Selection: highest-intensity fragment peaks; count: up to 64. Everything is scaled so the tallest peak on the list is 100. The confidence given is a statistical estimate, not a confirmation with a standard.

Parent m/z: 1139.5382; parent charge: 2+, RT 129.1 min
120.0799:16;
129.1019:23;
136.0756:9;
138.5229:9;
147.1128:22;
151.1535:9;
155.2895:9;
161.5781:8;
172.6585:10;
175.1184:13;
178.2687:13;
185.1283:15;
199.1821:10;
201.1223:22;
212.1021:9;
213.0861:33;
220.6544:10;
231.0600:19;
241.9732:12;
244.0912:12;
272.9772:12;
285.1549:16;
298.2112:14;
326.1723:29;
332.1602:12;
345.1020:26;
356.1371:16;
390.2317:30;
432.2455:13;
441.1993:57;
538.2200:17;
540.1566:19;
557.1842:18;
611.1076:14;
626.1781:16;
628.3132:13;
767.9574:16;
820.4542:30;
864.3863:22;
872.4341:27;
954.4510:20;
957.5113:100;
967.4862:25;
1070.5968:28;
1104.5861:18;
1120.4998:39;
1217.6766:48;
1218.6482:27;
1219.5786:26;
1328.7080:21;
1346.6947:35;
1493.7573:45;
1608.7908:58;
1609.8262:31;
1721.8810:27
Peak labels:
147.1128 y1 +K
390.2317 y4 +SGV
820.4542 y7 +W[Dioxidation]LV
957.5113 y8 +H
1070.5968 y9 +I
1217.6766 y10 +F
1346.6947 y11 +E
1493.7573 y12 +F
1608.7908 y13 +D
1721.8810 y14 +L
967.4862 y16(2+) +PD
231.0600 b2 +DD
345.1020 b3 +N
557.1842 b5 +PD
129.1019 y1-H2O
1328.7080 y11-H2O
540.1566 b5-NH3
212.1021 internal NP
213.0861 internal PD
326.1723 internal PDL
332.1602 internal W[Dioxidation]L
441.1993 internal PDLD
120.0799 F immonium
Peptide: DDNPDLDFEFIHW[Dioxidation]LVSGVK
Confidence: 85%
Modifications: dioxidation on W13; Calculated monoisotopic mass: 2277.0590 Da; Error: +1.3 ppm; Matched intensity: 59%; Cleavages seen: 12 of 18; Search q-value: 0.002; Protein's organism: Staphylococcus aureus

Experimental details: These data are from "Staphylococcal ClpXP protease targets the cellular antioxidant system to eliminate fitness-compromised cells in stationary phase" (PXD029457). Sampled organism(s): Staphylococcus aureus. Protease: trypsin. Measurements were performed with Orbitrap Fusion Lumos as the instrument.